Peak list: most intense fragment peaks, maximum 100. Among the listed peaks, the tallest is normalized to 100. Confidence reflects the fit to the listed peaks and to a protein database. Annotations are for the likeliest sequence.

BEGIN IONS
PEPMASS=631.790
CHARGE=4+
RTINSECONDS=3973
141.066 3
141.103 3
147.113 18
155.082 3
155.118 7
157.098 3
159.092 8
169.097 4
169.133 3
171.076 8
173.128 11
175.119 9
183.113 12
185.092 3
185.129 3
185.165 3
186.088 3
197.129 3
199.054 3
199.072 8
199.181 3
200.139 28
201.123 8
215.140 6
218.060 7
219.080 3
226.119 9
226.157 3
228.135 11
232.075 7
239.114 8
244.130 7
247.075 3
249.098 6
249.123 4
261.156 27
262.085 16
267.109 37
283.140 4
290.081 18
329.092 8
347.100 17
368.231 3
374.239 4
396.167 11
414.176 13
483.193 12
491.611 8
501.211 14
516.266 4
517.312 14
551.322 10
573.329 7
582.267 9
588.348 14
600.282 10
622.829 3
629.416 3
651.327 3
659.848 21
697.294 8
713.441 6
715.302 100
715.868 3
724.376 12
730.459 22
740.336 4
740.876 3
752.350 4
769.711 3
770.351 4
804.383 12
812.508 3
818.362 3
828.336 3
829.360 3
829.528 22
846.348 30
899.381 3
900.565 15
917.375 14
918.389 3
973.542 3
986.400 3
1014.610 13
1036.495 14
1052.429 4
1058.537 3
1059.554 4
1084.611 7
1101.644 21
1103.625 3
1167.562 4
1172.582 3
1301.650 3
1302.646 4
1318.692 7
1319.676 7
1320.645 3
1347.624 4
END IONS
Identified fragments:
m/z 715.302: b6
m/z 267.109: b2
m/z 846.348: b7
m/z 200.139: int. LN-CO
m/z 261.156: y2
m/z 829.528: y7
m/z 730.459: y6
m/z 659.848: y12²⁺
m/z 1101.644: y10
m/z 147.113: y1
m/z 290.081: int. C(cam)E
m/z 347.100: int. C(cam)EG
m/z 262.085: int. C(cam)E-CO
m/z 900.565: y8
m/z 917.375: b8
m/z 501.211: b4
m/z 1014.610: y9
m/z 414.176: b3
m/z 183.113: int. VT-H2O
m/z 804.383: y14²⁺
m/z 724.376: y13²⁺
m/z 483.193: b4-H2O
m/z 173.128: int. VT-CO
m/z 228.135: int. LN
m/z 396.167: b3-H2O
m/z 551.322: y10²⁺
m/z 600.282: b5
m/z 582.267: b5-H2O
m/z 329.092: int. C(cam)EG-H2O
m/z 201.123: int. VT
m/z 239.114: a2
m/z 697.294: b6-H2O
m/z 244.130: y2-NH3
m/z 1318.692: y12
m/z 1084.611: y10-NH3
m/z 232.075: int. AC(cam)
m/z 218.060: int. GC(cam)
m/z 249.098: b2-H2O
m/z 713.441: y6-NH3
m/z 374.239: y3
m/z 1302.646: y12-NH3 M+1
m/z 715.868: y13-NH3²⁺
m/z 629.416: y5
m/z 186.088: int. NA
m/z 828.336: b7-H2O
m/z 899.381: b8-H2O
m/z 1301.650: y12-NH3
m/z 622.829: y11-NH3²⁺
m/z 651.327: y12-NH3²⁺
m/z 219.080: int. DM-CO
m/z 812.508: y7-NH3
m/z 247.075: int. DM
Candidates:
1. HEFSVDMAC(cam)EGC(cam)SNAVTRVLNK - 99%
PTMs: carbamidomethylation on C9 and carbamidomethylation on C12
Calculated monoisotopic mass: 2523.1305 Da
Matched intensity: 74%
Protein: Copper transport protein ATOX1 (A0A9L0RWE3)
Location: 44-65
Protein's organism: Equus caballus
Observed mass: 2523.131 Da

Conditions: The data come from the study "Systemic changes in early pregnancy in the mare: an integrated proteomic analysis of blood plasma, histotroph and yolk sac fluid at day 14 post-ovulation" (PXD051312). The origin of the sample is Equus caballus. Digestion enzyme: trypsin. The method of fragmentation was HCD.